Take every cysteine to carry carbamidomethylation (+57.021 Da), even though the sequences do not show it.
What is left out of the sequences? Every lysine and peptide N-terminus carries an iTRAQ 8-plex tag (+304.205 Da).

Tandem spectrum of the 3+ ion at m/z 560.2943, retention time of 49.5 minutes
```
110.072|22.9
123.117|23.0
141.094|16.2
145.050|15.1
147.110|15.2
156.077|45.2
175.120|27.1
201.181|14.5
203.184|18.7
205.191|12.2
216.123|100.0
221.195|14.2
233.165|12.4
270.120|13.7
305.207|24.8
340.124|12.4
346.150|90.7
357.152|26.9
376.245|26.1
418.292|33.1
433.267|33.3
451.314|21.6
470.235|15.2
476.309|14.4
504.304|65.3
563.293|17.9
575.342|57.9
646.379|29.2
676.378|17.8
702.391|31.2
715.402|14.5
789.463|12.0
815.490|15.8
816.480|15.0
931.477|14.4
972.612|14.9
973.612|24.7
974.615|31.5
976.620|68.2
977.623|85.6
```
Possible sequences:
* AGAAASESLFISNH, probability 99%
Chemical formula: C66[13C]7H115N20[15N]O24 | Bonds covered: 9 of 13 | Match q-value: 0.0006 | Organism: Sus scrofa | Specificity: one end was not made by the enzyme | Residues the ladder does not order: S6-F10
Peaks accounted for:
504.304,b3+
575.342,b4+
156.077,y1+
433.267,b2+
646.379,b5+
357.152,y3+
376.245,b1+
110.072,imm. H
470.235,y4+
715.402,b6-H2O+
931.477,b8-H2O+
476.309,a3+
270.120,y2+
340.124,y3-NH3+

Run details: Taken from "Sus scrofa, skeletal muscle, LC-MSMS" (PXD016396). This sample is of Sus scrofa domesticus origin. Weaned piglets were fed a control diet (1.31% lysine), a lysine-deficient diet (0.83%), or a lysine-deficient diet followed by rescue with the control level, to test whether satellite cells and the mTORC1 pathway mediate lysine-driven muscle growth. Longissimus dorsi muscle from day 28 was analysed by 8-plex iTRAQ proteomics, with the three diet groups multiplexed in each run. Recorded for this sample: run type: fraction series; strain: Duroc x Landrace x Large White crossbred; material: longissimus dorsi skeletal muscle; multiplexed diets: control (1.31% lysine), lysine deficiency (0.83% lysine), lysine rescue, pooled reference; fraction: 14. Proteins were proteolysed with trypsin. Fragmentation: HCD; instrument: Orbitrap Fusion.